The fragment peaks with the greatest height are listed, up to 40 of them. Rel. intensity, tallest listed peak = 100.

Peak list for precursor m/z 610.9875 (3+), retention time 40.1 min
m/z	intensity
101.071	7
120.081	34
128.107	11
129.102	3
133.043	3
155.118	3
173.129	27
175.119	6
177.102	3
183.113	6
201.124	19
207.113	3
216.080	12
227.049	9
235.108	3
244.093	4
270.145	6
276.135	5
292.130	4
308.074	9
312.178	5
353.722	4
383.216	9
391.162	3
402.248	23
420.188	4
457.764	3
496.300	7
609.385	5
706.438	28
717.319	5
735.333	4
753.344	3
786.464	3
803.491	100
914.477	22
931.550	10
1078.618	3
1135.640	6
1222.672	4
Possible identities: {"VTSSSFSGFQPPLLAHR": "99%"}
Modified residues: none
Theoretical neutral mass: 1829.9424 Da
Intensity explained: 80%
Bonds covered: 12 of 16
Labelled peaks:
ion	m/z
y7	803.491
Imm-F	120.081
y6	706.438
a2	173.129
y7^2	402.248
b2	201.124
y8	931.550
y3	383.216
Imm-Q	101.071
y4	496.300
y1	175.119
b2-18	183.113
y10	1135.640
b3-18	270.145
internal FQ	276.135
y2	312.178
y5	609.385
y6^2	353.722
y11	1222.672
internal FSG	292.130
internal SGFQ	420.188
b8-18	735.333
y7-17	786.464
b8	753.344
internal SF-28	207.113
internal SF	235.108
y8-17^2	457.764
y9	1078.618

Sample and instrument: The sample was prepared from Homo sapiens. Sample conditions: clinical group: histologically normal; time: adult; material: CD4+ T cells; extract: basic reversed-phase peptide fractionation; method: basic reversed-phase fractionation, LTQ Orbitrap Velos; fraction: 02. Fragmentation | HCD.